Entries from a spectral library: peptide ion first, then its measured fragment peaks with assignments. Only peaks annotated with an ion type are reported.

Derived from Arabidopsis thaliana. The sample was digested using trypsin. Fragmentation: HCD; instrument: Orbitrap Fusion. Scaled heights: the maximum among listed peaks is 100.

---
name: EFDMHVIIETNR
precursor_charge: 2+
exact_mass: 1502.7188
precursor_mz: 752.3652
msms:
  104.0535: 5  # immonium M
  110.0710: 61  # immonium H
  120.0804: 7  # immonium F
  175.1190: 16  # y1+
  209.1391: 10  # int HV-CO
  227.1767: 7  # int II
  237.1333: 10  # int HV
  249.1235: 20  # a2+
  259.1090: 13  # b2-H2O+
  269.1075: 11  # int MH
  368.1780: 10  # int MHV
  374.1367: 21  # b3-H2O+
  390.2079: 15  # y3+
  392.1455: 22  # b3+
  491.2794: 14  # y8++
  519.2523: 23  # y4+
  632.3358: 30  # y5+
  642.2322: 14  # b5-H2O+
  660.2490: 30  # b5+
  745.4205: 100  # y6+
  759.3149: 16  # b6+
  844.4906: 62  # y7+
  981.5562: 19  # y8+
Match confidence: 99%

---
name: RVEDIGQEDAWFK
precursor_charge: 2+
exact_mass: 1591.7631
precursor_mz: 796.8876
msms:
  120.0807: 33  # immonium F
  129.1020: 22  # y1-H2O+
  130.0859: 17  # y1-NH3+
  147.1127: 41  # y1+
  159.0915: 78  # immonium W
  294.1814: 87  # y2+
  480.2586: 25  # y3+
  500.2469: 33  # b4+
  551.3026: 34  # y4+
  613.3273: 13  # b5+
  670.3502: 14  # b6+
  1042.4822: 100  # b9+
  1113.5179: 97  # b10+
  1299.5955: 79  # b11+
  1446.6522: 33  # b12+
Match confidence: 99%

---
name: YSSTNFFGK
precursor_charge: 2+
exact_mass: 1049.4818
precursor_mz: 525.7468
msms:
  120.0805: 9  # immonium F
  136.0755: 100  # immonium Y
  147.1126: 4  # y1+
  204.1345: 10  # y2+
  223.1078: 29  # a2+
  233.0923: 5  # b2-H2O+
  251.1031: 6  # b2+
  351.2035: 17  # y3+
  450.1973: 6  # int STNF
  498.2697: 7  # y4+
  595.2850: 4  # y5-NH3+
  612.3116: 7  # y5+
  713.3590: 9  # y6+
  800.3953: 23  # y7+
  887.4263: 24  # y8+
Match confidence: 99%